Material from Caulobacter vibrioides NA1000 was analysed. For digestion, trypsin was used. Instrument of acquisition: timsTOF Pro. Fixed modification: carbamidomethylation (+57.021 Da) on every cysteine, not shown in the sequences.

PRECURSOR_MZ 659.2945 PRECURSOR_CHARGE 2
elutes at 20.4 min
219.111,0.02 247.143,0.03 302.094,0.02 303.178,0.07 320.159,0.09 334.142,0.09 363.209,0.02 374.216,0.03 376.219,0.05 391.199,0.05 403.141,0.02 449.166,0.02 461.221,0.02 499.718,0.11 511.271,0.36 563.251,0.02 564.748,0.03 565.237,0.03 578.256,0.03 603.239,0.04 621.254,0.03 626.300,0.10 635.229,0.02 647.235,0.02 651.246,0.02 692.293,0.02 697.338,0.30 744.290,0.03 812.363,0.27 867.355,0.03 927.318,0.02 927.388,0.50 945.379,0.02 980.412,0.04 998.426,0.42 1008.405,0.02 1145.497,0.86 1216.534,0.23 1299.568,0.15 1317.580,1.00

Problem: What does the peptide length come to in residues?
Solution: Residue count: 12.

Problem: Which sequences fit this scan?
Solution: TAFADDADHAQR (almost certain)

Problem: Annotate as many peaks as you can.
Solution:
* 303.178 = y2
* 374.216 = y3
* 511.271 = y4
* 626.300 = y5
* 697.338 = y6
* 812.363 = y7
* 927.388 = y8
* 998.426 = y9
* 499.718 = y9^2
* 1145.497 = y10
* 1216.534 = y11
* 320.159 = b3
* 391.199 = b4
* 621.254 = b6
* 692.293 = b7
* 980.412 = y9-H2O
* 564.748 = y10-NH3^2
* 603.239 = b6-H2O
* 1317.580 = parent
* 219.111 = int(AF)
* 334.142 = int(FAD)
* 449.166 = int(FADD)

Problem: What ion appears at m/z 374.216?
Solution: m/z 374.216: y3, the last 3 residues (AQR), charge 1+.

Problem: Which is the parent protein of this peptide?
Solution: Ribonucleoside-diphosphate reductase (CCNA_03607, A0A0H3CC10), residues 74 to 85.

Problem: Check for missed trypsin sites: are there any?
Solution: None.